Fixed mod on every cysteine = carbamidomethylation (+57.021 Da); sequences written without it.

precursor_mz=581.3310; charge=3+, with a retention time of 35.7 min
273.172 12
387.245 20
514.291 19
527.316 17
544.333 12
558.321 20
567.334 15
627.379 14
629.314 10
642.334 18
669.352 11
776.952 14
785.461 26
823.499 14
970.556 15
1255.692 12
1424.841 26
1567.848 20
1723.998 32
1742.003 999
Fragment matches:
544.333 y5
558.321 y10^2
785.461 y14^2
823.499 b8
970.556 b9 +F
1255.692 b12 +LDG
1567.848 b15 +GVR
527.316 y5-NH3
642.334 y6-NH3
1424.841 y13-NH3
776.952 y14-NH3^2
1742.003 precursor
Peptide: ATQGRIPVFLDGGVRR 0.90
PTMs: none
Monoisotopic mass: 1740.9747 Da
Intensity explained: 90%
Bond coverage: 7 of 15
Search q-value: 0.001
Measured neutral mass: 1740.971 Da

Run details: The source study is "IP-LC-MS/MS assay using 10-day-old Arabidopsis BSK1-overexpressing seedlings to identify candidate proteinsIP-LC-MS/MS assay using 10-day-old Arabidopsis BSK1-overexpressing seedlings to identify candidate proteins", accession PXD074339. Sample from Arabidopsis thaliana. Sample details: material: seedlings; time: 10 days; extract: anti-GFP immunoprecipitation. For digestion, trypsin was used. Setup: timsTOF Pro, CID.